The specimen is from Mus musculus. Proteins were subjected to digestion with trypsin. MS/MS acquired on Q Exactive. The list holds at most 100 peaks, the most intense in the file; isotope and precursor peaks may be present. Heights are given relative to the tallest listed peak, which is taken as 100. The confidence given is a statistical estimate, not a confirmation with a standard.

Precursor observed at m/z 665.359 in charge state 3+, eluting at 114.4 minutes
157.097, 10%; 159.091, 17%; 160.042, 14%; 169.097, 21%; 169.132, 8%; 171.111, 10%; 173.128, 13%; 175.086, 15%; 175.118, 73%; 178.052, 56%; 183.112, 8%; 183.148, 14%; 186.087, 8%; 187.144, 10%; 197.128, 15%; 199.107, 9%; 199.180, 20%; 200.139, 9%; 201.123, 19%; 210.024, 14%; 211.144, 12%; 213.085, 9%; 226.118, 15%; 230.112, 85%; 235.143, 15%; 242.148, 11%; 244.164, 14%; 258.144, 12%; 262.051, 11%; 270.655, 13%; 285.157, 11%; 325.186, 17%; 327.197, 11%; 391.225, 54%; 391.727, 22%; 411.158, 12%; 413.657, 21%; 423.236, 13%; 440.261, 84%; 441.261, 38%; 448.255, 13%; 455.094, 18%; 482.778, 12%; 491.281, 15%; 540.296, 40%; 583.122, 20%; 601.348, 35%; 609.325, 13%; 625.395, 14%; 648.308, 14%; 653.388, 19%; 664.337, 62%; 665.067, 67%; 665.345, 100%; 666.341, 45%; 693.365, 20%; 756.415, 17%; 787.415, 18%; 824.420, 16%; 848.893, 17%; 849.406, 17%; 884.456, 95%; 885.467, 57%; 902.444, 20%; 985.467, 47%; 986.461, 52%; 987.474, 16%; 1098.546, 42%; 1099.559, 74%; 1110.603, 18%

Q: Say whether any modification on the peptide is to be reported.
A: None to report.

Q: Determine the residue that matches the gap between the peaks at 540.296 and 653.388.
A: The step is 113.092; leucine or isoleucine (L/I) has residue mass 113.084 and matches it.

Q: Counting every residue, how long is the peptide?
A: 17 residues.

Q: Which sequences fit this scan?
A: RVFHLQVTEPAFEPPAR (99%)

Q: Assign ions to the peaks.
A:
175.118: y1
270.655: b4++
285.157: y5++
327.197: b5++
391.225: b6++
391.727: b6++ isotope
423.236: y4-NH3
440.261: y4
441.261: y4 isotope
482.778: b8-NH3++
491.281: b8++
540.296: b4
625.395: a5
653.388: b5
787.415: y7
884.456: y8
885.467: y8 isotope
1110.603: b9

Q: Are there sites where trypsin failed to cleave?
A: The count is 1, after R1.

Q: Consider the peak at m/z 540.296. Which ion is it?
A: The peak at m/z 540.296 is b4: the first 4 residues (RVFH), charge 1+.